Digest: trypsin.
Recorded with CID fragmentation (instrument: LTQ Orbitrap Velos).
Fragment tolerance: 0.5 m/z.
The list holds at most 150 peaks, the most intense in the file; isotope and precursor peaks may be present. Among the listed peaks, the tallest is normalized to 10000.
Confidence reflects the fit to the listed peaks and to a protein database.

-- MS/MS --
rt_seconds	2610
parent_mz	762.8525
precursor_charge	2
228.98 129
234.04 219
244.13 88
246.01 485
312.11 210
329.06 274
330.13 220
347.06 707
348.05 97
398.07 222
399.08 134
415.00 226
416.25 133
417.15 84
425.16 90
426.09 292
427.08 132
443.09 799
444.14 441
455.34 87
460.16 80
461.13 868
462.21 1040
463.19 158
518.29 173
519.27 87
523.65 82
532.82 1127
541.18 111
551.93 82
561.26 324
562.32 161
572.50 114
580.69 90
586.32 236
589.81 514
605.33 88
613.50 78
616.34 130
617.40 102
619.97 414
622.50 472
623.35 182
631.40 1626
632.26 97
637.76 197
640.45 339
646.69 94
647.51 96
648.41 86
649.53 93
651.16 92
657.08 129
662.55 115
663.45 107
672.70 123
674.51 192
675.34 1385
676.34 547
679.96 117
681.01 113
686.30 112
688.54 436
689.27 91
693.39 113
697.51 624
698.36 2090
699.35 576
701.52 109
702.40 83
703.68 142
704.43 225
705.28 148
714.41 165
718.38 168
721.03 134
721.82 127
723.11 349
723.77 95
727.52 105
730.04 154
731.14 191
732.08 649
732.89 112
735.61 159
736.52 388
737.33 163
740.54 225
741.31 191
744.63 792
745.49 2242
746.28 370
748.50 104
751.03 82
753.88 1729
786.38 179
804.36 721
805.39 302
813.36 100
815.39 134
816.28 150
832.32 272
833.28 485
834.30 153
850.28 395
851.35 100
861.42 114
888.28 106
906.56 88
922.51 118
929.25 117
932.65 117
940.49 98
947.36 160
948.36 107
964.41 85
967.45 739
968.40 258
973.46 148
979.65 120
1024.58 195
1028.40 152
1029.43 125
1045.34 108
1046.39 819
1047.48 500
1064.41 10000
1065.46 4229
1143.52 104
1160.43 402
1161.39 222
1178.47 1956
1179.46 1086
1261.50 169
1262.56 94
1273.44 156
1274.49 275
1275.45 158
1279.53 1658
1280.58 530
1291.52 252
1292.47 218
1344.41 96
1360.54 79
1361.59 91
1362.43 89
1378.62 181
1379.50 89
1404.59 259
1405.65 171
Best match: MNTNPYENVDLSK (99%)
Chemical formula: C64H101N17O24S | Error: -1.4 ppm | Share of listed intensity explained: 59% | Bond coverage: 9 of 12 | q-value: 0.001 | From protein: Small integral membrane protein 24 (SMIM24, A0A8D2CE97) | Protein positions: 122-134 | Species: Sus scrofa | Neutral mass: 1523.690 Da
Annotation:
1064.41  y9
1065.46  y9 M+1
1178.47  b10 or y10
753.88  p-H2O²⁺
1279.53  y11
631.40  y11-H2O²⁺
675.34  y6
532.82  y9²⁺
462.21  y4
461.13  b4
1046.39  b9-NH3
443.09  b4-H2O
967.45  y8
804.36  y7
347.06  b3
676.34  y6 M+1
1280.58  y11 M+1
589.81  y10²⁺
833.28  b7-NH3
246.01  b2
850.28  b7
640.45  y11²⁺
561.26  y5
805.39  y7 M+1
1274.49  b11-NH3
329.06  b3-H2O
832.32  b7-H2O
968.40  y8 M+1
1291.52  b11
234.04  y2
1292.47  b11 M+1
562.32  y5 M+1
463.19  y4 M+1
1275.45  b11-NH3 M+1
834.30  b7-NH3 M+1
851.35  b7 M+1